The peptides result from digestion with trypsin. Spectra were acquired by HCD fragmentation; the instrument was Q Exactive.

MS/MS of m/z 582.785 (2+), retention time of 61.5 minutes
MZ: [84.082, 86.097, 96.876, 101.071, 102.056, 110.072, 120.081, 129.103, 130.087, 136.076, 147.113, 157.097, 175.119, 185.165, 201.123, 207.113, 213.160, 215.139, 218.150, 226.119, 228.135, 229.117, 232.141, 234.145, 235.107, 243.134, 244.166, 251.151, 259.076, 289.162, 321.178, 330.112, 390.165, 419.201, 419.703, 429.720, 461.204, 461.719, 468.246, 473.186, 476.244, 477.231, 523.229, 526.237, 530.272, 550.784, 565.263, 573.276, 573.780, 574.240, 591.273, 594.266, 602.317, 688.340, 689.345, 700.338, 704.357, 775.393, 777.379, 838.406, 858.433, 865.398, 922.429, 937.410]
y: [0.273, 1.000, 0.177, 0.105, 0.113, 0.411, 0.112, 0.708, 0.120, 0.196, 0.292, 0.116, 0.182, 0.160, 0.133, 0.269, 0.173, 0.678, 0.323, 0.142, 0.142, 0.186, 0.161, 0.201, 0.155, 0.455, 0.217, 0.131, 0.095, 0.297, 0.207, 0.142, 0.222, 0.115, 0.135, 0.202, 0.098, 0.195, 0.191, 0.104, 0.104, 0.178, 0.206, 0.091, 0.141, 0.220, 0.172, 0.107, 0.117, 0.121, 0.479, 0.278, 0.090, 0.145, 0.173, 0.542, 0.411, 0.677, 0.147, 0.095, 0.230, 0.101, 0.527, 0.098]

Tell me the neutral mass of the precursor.
By the relation M = (m/z − 1.00728) × 2, M is 1163.555 Da.

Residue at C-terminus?
K = lysine.

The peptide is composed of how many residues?
The peptide is 11 residues long.

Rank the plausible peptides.
1. LEM[Oxidation]ALNSGDAK - high, 99%

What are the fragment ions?
- imm L/I, 86.10
- y1-H2O, 129.10
- a2, 215.14
- y8, 775.39
- y9, 922.43
- y6, 591.27
- b2, 243.13
- y7, 704.36
- y2, 218.15
- y1, 147.11
- imm K-NH3, 84.08
- y9-CH4SO, 858.43
- b3, 390.17
- parent-CH4SO(2+), 550.78
- y9-CH4SO(2+), 429.72
- y9(2+), 461.72
- y5, 477.23
- b6, 688.34
- int(LN), 228.14
- y2-NH3, 201.12
- y1-NH3, 130.09
- parent-H2O(2+), 573.78
- imm E, 102.06
- b4, 461.20
- y10(2+), 526.24

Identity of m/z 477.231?
m/z: 477.231 | Ion: y5 | Description: the last 5 residues (SGDAK), charge 1+

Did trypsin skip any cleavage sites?
The peptide contains none.